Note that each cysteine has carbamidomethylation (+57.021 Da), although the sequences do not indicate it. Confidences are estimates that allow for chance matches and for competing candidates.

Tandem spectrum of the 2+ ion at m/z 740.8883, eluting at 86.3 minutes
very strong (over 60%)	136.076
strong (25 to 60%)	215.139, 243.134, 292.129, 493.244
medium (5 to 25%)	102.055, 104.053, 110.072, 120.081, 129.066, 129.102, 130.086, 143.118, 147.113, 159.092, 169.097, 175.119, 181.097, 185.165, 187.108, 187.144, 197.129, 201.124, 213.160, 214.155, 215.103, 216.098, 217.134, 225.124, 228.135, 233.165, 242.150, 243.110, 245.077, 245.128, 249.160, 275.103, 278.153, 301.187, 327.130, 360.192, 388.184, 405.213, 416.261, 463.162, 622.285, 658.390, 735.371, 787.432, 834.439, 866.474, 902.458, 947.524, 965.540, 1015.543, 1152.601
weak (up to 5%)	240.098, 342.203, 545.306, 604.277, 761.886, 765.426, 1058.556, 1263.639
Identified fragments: 147.11 is y1 +K, 278.15 is y2 +M, 493.24 is y4 +SQ, 622.29 is y5 +E, 735.37 is y6 +L, 834.44 is y7 +V, 947.52 is y8 +I, 243.13 is b2 +EI, 129.10 is y1-H2O, 130.09 is y1-NH3, 604.28 is y5-H2O, 225.12 is b2-H2O, 388.18 is b3-H2O, 102.06 is a1, 215.14 is a2, 185.17 is IV-CO internal, 213.16 is IV internal, 214.16 is QI-CO internal, 216.10 is SQ internal, 242.15 is QI internal, 292.13 is YQ internal, 342.20 is VLE internal, 405.21 is IYQ internal, 104.05 is Imm-M, 136.08 is Imm-Y
Candidates, best first:
#1 EIYQIVLESQMK (confidence 99%)
Modifications: none | Formula: C66H109N15O21S | Error: -1.5 ppm | Share of listed intensity explained: 55% | Bond coverage: 8 of 11 | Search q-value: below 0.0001 | Observed mass: 1479.762 Da

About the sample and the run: Derived from Staphylococcus aureus. Sample details: strain: SA191REV (sequence type 239); material: cells; medium: LB. Proteolysis: trypsin. Acquisition instrument: Q Exactive HF.